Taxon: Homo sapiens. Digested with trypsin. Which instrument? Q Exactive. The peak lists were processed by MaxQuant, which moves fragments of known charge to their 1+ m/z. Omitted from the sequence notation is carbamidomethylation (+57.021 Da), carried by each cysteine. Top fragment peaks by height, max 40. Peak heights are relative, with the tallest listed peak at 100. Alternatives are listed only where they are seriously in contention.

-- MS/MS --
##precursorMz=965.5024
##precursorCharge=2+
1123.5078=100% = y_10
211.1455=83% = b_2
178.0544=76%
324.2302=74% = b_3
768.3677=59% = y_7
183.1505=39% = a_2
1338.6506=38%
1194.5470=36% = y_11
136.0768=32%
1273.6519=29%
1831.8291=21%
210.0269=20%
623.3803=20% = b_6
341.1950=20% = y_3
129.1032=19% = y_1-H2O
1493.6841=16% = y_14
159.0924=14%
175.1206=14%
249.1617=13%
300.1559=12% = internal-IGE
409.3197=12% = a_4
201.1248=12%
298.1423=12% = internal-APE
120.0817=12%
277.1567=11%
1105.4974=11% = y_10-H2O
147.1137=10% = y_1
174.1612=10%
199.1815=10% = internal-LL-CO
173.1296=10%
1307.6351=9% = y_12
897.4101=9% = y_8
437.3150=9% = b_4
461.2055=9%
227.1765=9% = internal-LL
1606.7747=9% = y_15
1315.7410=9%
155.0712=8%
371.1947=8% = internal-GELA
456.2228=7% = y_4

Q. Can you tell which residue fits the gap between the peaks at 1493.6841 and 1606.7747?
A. The separation is 113.0906, consistent with leucine or isoleucine (L/I) at residue mass 113.0841.

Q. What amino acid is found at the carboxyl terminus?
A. K = lysine.

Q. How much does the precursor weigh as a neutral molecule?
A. Neutral mass: 1928.990 Da; formula: (m/z − 1.00728) × 2.

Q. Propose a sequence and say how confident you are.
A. PLLIGELAPEEPSQDHGK - 0.99

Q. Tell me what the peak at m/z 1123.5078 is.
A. m/z 1123.5078 is labelled y_10, which refers to the last 10 residues (PEEPSQDHGK), charge 1+.